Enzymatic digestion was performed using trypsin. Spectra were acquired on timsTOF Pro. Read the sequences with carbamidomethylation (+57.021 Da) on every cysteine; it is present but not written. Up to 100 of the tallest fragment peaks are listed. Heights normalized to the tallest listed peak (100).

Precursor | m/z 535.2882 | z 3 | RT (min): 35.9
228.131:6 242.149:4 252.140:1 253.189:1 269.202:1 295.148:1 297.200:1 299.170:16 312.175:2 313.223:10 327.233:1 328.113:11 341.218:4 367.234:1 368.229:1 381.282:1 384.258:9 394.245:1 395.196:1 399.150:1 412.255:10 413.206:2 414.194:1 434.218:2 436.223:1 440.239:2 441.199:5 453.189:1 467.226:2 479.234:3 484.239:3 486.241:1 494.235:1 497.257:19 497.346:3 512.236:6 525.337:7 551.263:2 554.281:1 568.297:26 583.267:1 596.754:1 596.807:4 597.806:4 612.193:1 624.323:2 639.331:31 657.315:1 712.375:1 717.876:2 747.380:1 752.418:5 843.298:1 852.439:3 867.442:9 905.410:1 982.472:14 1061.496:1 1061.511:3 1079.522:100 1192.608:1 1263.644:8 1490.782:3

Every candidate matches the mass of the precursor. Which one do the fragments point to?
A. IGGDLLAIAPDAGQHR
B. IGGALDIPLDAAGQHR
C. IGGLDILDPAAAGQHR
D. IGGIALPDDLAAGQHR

Choose D, IGGIALPDDLAAGQHR. Matches (b and y ions) = 6 for A, 13 for B, 9 for C and 19 for D.

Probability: 0.99
Peaks accounted for:
312.175 y2
440.239 y3
497.257 y4
568.297 y5
639.331 y6
752.418 y7
867.442 y8
434.218 y8(2+)
982.472 y9
1079.522 y10
1192.608 y11
596.807 y11(2+)
1263.644 y12
1490.782 y15
228.131 b3
341.218 b4
412.255 b5
525.337 b6
852.439 b9
295.148 y2-NH3
551.263 y5-NH3
1061.511 y10-H2O
394.245 b5-H2O
313.223 a4
384.258 a5
497.346 a6
242.149 int. GIA
299.170 int. GGIA
328.113 int. PDD
441.199 int. LPDD
512.236 int. PDDLA